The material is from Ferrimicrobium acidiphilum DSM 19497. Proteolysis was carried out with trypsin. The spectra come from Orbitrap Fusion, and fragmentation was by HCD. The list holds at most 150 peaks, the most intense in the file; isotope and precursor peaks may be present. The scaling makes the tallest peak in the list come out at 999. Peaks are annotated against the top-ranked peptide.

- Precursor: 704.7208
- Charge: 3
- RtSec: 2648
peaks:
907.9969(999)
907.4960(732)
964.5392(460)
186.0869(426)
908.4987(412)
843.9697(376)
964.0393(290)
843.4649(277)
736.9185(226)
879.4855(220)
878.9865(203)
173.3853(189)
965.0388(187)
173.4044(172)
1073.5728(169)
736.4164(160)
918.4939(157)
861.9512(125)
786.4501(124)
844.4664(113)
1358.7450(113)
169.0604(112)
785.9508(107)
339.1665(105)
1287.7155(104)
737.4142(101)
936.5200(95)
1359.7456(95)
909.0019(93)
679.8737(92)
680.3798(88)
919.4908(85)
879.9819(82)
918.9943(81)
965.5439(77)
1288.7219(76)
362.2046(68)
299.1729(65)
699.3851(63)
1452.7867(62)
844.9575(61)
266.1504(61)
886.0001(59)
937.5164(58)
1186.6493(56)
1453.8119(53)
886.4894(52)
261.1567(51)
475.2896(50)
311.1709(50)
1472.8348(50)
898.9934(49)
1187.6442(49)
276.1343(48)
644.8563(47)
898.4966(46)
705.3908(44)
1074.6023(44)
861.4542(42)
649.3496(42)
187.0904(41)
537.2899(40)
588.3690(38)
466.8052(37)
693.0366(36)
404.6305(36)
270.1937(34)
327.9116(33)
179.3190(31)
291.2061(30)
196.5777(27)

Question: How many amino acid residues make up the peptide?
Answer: 20 residues in total.

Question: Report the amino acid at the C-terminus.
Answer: The residue is lysine (K).

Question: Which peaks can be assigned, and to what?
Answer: y2 (261.1567); y3 (362.2046); y4 (475.2896); y5 (588.3690); y8 (936.5200); y9 (1073.5728); y9^2 (537.2899); y10 (1186.6493); y11 (1287.7155); y12 (1358.7450); y12^2 (679.8737); y13^2 (736.4164); y14^2 (785.9508); y15^2 (843.4649); y16^2 (878.9865); y17^2 (907.4960); y18^2 (964.0393); b2 (186.0869); b3 (299.1729); y8-H2O (918.4939); y13-H2O (1453.8119); y17-H2O^2 (898.4966); b2-NH3 (169.0604); b4-NH3 (339.1665); b2 iso1 (187.0904); y12^2 iso1 (680.3798); y13^2 iso1 (736.9185); y13^2 iso2 (737.4142); y14^2 iso1 (786.4501); y15^2 iso1 (843.9697); y15^2 iso2 (844.4664); y16^2 iso1 (879.4855); y16^2 iso2 (879.9819); y17-H2O^2 iso1 (898.9934); y17^2 iso1 (907.9969); y17^2 iso2 (908.4987); y17^2 iso3 (909.0019); y8-H2O iso1 (919.4908); y8 iso1 (937.5164); y18^2 iso1 (964.5392); y18^2 iso2 (965.0388); y18^2 iso3 (965.5439); y10 iso1 (1187.6442); y11 iso1 (1288.7219); y12 iso1 (1359.7456)

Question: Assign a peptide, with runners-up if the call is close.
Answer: ANLGADVLATLHNSFLLTNK [99%]

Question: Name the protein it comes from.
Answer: Ribosome-binding ATPase YchF (ychF, A0A0D8FXZ4), residues 176 to 195.